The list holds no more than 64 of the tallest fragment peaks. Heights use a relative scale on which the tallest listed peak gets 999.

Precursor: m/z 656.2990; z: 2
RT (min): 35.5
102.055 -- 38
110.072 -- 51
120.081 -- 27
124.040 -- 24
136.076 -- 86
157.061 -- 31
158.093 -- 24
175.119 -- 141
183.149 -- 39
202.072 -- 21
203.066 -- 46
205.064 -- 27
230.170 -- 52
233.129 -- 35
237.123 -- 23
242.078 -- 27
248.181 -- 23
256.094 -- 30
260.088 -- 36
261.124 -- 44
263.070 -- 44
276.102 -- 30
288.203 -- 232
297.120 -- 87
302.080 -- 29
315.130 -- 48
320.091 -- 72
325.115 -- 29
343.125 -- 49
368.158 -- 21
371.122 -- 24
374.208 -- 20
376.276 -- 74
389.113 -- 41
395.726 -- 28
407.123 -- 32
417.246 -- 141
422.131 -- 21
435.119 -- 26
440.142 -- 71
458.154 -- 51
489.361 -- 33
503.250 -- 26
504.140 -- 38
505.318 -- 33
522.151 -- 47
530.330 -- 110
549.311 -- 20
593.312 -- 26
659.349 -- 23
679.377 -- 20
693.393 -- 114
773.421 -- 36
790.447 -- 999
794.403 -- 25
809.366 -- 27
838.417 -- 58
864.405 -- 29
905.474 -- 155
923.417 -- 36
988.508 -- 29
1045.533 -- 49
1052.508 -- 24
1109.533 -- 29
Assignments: 175.119 is y(1)+; 288.203 is y(2)+; 417.246 is y(3)+; 530.330 is y(4)+; 693.393 is y(5)+; 790.447 is y(6)+; 395.726 is y(6)++; 905.474 is y(7)+; 1052.508 is y(8)+; 1109.533 is y(9)+; 203.066 is b(2)+; 260.088 is b(3)+; 407.123 is b(4)+; 522.151 is b(5)+; 158.093 is y(1)-NH3+; 773.421 is y(6)-NH3+; 988.508 is y(8)-CH4SO+; 1045.533 is y(9)-CH4SO+; 242.078 is b(3)-H2O+; 343.125 is b(4)-CH4SO+; 389.113 is b(4)-H2O+; 458.154 is b(5)-CH4SO+; 504.140 is b(5)-H2O+; 205.064 is GM[Oxidation] internal; 233.129 is PY-CO internal; 261.124 is PY internal; 263.070 is M[Oxidation]D internal; 320.091 is DGM[Oxidation] internal; 374.208 is PYI internal; 435.119 is DGM[Oxidation]D internal; 503.250 is PYIE internal; 102.055 is imm E; 136.076 is imm Y
Best hit: SDGM[Oxidation]DPYIELR, probability 99%
Mods: oxidation on M4 | Molecular formula: C55H86N14O21S | Monoisotopic mass: 1310.5813 Da | Precursor error: +1.7 ppm | Cleavages seen: 9 of 10 | Protein: Chemokine subfamily B Cys-X-Cys (Ppbp, Q9EQI5) | Protein's organism: Mus musculus | Order not shown by the fragments: S1-D2

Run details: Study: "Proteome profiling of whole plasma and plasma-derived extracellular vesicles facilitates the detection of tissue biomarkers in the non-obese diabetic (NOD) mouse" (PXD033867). Derived from Mus musculus. Experimental condition: strain: NOD; fraction: HiRIEF fraction 02. Proteins were subjected to digestion with trypsin. How were the spectra acquired? On Q Exactive HF, using HCD.